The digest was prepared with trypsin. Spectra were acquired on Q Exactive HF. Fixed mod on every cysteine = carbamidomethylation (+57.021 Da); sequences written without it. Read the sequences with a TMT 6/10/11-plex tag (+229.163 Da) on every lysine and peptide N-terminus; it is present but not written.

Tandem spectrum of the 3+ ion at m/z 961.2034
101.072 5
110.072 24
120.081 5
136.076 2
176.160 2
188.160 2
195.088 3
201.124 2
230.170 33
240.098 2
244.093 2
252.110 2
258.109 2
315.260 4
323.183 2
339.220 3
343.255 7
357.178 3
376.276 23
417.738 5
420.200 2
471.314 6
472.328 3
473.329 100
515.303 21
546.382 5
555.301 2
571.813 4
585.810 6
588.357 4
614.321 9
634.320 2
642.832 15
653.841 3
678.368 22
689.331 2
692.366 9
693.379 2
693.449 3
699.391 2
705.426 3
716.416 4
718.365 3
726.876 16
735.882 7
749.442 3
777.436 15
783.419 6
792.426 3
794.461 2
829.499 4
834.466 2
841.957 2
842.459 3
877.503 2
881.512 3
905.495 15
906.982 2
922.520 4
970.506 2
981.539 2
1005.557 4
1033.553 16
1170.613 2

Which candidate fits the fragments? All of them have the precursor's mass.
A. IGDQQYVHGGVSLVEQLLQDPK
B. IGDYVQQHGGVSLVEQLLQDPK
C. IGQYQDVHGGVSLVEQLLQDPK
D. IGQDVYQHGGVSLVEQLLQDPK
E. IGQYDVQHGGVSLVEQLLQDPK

B
Looking at matched b and y ions, we get 17 for A, 20 for B, 16 for C, 17 for D and 17 for E.

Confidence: 0.99
Annotated peaks:
mz,ion
473.329,y2
230.170,intact tag
110.072,imm. H
376.276,y1
678.368,b4
515.303,b3
726.876,b12-H2O²⁺
1033.553,b7
642.832,b10²⁺
777.436,b5
905.495,b6
692.366,b11²⁺
614.321,b9²⁺
735.882,b12²⁺
343.255,b1
585.810,b8²⁺
783.419,b13-H2O²⁺
101.072,imm. Q
315.260,a1
588.357,y3
829.499,y5
716.416,y4
1005.557,a7
749.442,a5
195.088,int. HG
842.459,b14²⁺+i
792.426,b13²⁺
357.178,int. VEQ
240.098,int. EQ-H2O
1170.613,b8
841.957,b14²⁺
877.503,a6
136.076,imm. Y
634.320,b10-NH3²⁺
201.124,int. SL
244.093,int. QD
258.109,int. EQ
252.110,int. HGG
970.506,b16²⁺
699.391,y4-NH3